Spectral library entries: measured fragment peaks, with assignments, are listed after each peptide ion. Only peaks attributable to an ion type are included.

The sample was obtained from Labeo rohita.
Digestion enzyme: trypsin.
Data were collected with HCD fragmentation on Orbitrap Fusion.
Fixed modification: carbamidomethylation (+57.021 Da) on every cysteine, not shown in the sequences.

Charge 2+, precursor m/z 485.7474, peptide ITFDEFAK
```
120.080 <666> F immonium
129.101 <318> y1-H2O
130.085 <172> y1-NH3
147.112 <390> y1
187.143 <769> a2
201.122 <189> y2-NH3
215.138 <341> b2
218.149 <293> y2
245.076 <167> internal DE
263.101 <163> internal FD
364.149 <121> internal TFD
365.216 <310> y3
392.143 <494> internal FDE
493.191 <127> internal TFDE
494.258 <289> y4
609.284 <376> y5
756.352 <999> y6
857.397 <981> y7
```
Conf.: confident

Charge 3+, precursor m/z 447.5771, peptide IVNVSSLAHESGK
```
110.070 <226> H immonium
129.101 <272> y1-H2O
130.085 <103> y1-NH3
147.111 <171> y1
185.163 <889> a2
186.122 <999> y2-H2O
213.158 <203> b2
291.164 <119> y3
420.207 <122> y4
458.225 <128> y9^2+
557.263 <290> y5
628.300 <308> y6
741.380 <130> y7
828.413 <266> y8
915.442 <869> y9
1014.507 <102> y10
```
Conf.: confident

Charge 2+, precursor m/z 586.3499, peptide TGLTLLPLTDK
```
129.101 <93> y1-H2O
147.111 <89> y1
159.075 <195> b2
355.195 <241> b4-H2O
363.184 <176> y3
373.205 <115> b4
427.216 <94> internal PLTD
468.277 <124> b5-H2O
573.320 <999> y5
686.401 <430> y6
799.484 <345> y7
900.531 <608> y8
```
Conf.: confident